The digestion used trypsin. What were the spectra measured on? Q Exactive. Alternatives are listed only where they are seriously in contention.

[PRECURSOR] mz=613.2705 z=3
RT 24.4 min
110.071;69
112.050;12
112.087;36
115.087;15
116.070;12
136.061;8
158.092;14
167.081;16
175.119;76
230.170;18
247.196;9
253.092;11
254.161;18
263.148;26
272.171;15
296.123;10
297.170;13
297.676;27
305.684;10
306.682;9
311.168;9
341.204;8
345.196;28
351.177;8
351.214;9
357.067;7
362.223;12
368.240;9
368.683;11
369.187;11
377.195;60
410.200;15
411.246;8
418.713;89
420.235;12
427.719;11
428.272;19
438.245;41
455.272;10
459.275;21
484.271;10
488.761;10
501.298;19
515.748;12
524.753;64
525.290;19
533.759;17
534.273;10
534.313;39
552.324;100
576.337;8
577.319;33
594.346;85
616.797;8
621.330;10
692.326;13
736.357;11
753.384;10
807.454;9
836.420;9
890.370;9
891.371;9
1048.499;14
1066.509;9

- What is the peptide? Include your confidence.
  (tmt)-DRHDT(ph)PDPS(ph)PRR
Confidence in the match: 99%

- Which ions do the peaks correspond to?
  110.071	immonium H
112.087	immonium R-NH3
158.092	y1-NH3+
175.119	y1+
230.170	cleaved tag
253.092	int HD
254.161	int PR
297.676	y5-H3PO4++
311.168	b3-NH3++
345.196	b1+
368.683	b4-NH3++
377.195	b4++
411.246	y3-NH3+
418.713	b5-H3PO4++
428.272	y3+
484.271	b2-NH3+
501.298	b2+
524.753	b7-H3PO4++
594.346	y5-H3PO4+
621.330	b3-NH3+
692.326	y5+
736.357	b4-NH3+
753.384	b4+
836.420	b5-H3PO4+
1048.499	b7-H3PO4+

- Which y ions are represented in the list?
  y1, y3 and y5.

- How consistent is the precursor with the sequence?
  Calc. m/z 613.2697, error +1.3 ppm.